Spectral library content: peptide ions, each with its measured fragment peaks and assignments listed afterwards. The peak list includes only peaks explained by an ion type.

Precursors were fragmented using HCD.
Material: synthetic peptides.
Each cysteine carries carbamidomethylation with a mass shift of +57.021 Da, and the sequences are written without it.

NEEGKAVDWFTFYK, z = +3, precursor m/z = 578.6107
120.081 / 51 imm. F
129.102 / 45 y1-H2O
136.076 / 21 imm. Y
147.113 / 26 y1
159.092 / 58 imm. W
216.098 / 51 a2
226.082 / 26 b2-H2O
244.092 / 41 b2
274.119 / 21 internal DW-CO
302.113 / 12 internal DW
310.177 / 32 y2
353.186 / 18 y5 2+
373.134 / 10 b3
437.710 / 23 y6-NH3 2+
446.227 / 17 y6 2+
457.241 / 31 y3
558.293 / 93 y4
629.294 / 10 b6
652.838 / 9 y10 2+
672.341 / 9 y11-H2O 2+
681.348 / 56 y11 2+
705.361 / 100 y5
711.340 / 10 b7-NH3
728.357 / 10 b7
736.863 / 66 y12-H2O 2+
745.873 / 90 y12 2+
801.388 / 16 y13-H2O 2+
810.390 / 31 y13 2+
843.386 / 22 b8
891.439 / 42 y6
1006.468 / 53 y7
1105.530 / 12 y8
1176.575 / 21 y9
ID confidence: secure, 99%

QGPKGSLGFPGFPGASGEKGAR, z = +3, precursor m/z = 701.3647
120.081 / 22 imm. F
155.081 / 8 internal GP
175.119 / 2 y1
226.118 / 3 b5-NH3 2+
302.150 / 9 internal GFP
352.688 / 2 y7 2+
388.206 / 2 y8 2+
431.277 / 4 y4
436.732 / 4 b9 2+
456.236 / 3 y10-H2O 2+
465.243 / 100 y10 2+
485.263 / 3 b10 2+
504.764 / 3 b11-H2O 2+
505.265 / 4 b11-NH3 2+
513.771 / 10 b11 2+
538.779 / 9 y11 2+
578.307 / 4 b12-H2O 2+
587.306 / 7 b12 2+
615.815 / 41 y13 2+
617.334 / 5 y6
639.673 / 3 y20 3+
689.354 / 3 y14 2+
695.361 / 39 precursor-H2O 3+
695.691 / 82 precursor-NH3 3+
704.368 / 9 y7
708.371 / 3 b8-NH3
725.395 / 4 b8
775.409 / 4 y8
832.426 / 12 y9
837.428 / 3 y18-H2O 2+
846.422 / 2 y18 2+
854.451 / 6 b9-H2O
855.441 / 13 b9-NH3
872.462 / 22 b9
912.455 / 2 y10-NH3
929.480 / 76 y10
1009.512 / 7 b11-NH3
1026.539 / 11 b11
1133.578 / 4 y12
1156.584 / 11 b12-NH3
1173.602 / 13 b12
1230.622 / 4 y13
ID confidence: secure, 99%

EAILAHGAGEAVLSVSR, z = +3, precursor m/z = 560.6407
102.055 / 4 a1
110.071 / 4 imm. H
143.118 / 5 internal AV-CO
171.113 / 3 internal AV
173.092 / 10 a2
175.119 / 6 y1
183.076 / 5 b2-H2O
185.165 / 5 internal VL-CO
187.070 / 3 internal GE
201.087 / 12 b2
201.121 / 4 internal LS
209.104 / 3 internal AH
213.159 / 2 internal VL
245.124 / 5 y2-NH3
262.151 / 8 y2
281.171 / 7 y5 2+
296.161 / 4 b3-H2O
314.171 / 3 b3
322.188 / 3 internal LAH
361.220 / 17 y3
409.245 / 4 b4-H2O
430.242 / 2 y4-H2O
448.251 / 100 y4
466.233 / 4 b10-H2O 2+
475.236 / 3 b10 2+
501.754 / 2 b11-H2O 2+
510.758 / 4 b11 2+
543.327 / 4 y5-H2O
591.815 / 14 y12 2+
617.339 / 6 b6-H2O
627.335 / 8 y13 2+
635.354 / 3 b6
660.404 / 24 y6
674.360 / 4 b7-H2O
683.877 / 11 y14 2+
731.440 / 13 y7
740.418 / 17 y15 2+
745.402 / 10 b8-H2O
763.413 / 3 b8
775.941 / 4 y16 2+
802.423 / 8 b9-H2O
820.430 / 5 b9
917.503 / 5 y9
931.463 / 37 b10-H2O
949.472 / 12 b10
988.550 / 3 y10
1002.500 / 50 b11-H2O
1020.511 / 28 b11
1045.563 / 11 y11
1101.570 / 18 b12-H2O
1119.579 / 12 b12
ID confidence: secure, 99%

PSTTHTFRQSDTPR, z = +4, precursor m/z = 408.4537
110.071 / 100 imm. H
112.086 / 9 imm. R-NH3
120.081 / 10 imm. F
157.097 / 16 a2
158.092 / 8 y1-NH3
161.092 / 17 internal ST-CO
171.077 / 16 internal ST-H2O
175.120 / 35 y1
185.092 / 13 b2
189.087 / 11 internal ST
211.119 / 8 internal TH-CO
221.103 / 6 internal TH-H2O
239.114 / 29 internal TH
255.145 / 29 y2-NH3
268.129 / 7 b3-H2O
272.172 / 27 y2
287.150 / 6 y7 3+
369.177 / 6 b4-H2O
373.219 / 72 y3
415.542 / 14 y10 3+
430.223 / 7 y7 2+
487.229 / 8 internal THTF
488.246 / 11 y4
503.757 / 28 y8 2+
545.275 / 13 y9-H2O 2+
554.281 / 73 y9 2+
575.280 / 16 y5
613.805 / 20 y10-H2O 2+
622.809 / 32 y10 2+
664.330 / 9 y11-H2O 2+
673.334 / 20 y11 2+
703.337 / 17 y6
842.412 / 7 y7-NH3
989.484 / 6 y8-NH3
ID confidence: secure, 99%

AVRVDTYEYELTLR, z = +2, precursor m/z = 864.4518
102.054 / 12 imm. E
112.086 / 19 imm. R-NH3
136.076 / 57 imm. Y
143.118 / 56 a2
158.092 / 18 y1-NH3
171.112 / 39 b2
175.119 / 100 y1
187.144 / 16 internal LT-CO
215.139 / 14 internal LT
271.176 / 19 y2-NH3
288.202 / 24 y2
293.112 / 21 internal YE
310.185 / 39 b3-NH3
327.215 / 44 b3
372.220 / 20 y3-NH3
502.335 / 37 y4
541.309 / 70 b5
631.374 / 13 y5
642.360 / 13 b6
770.886 / 26 y12-NH3 2+
779.390 / 14 y12 2+
794.440 / 45 y6
805.415 / 12 b7
855.437 / 22 precursor-H2O 2+
923.482 / 26 y7
934.464 / 83 b8
1069.528 / 20 y8-NH3
1086.543 / 23 y8
1097.525 / 28 b9
1187.588 / 79 y9
1198.571 / 24 a10
1226.567 / 77 b10
1302.609 / 58 y10
1339.638 / 17 b11
1401.686 / 37 y11
1540.757 / 17 y12-NH3
ID confidence: secure, 99%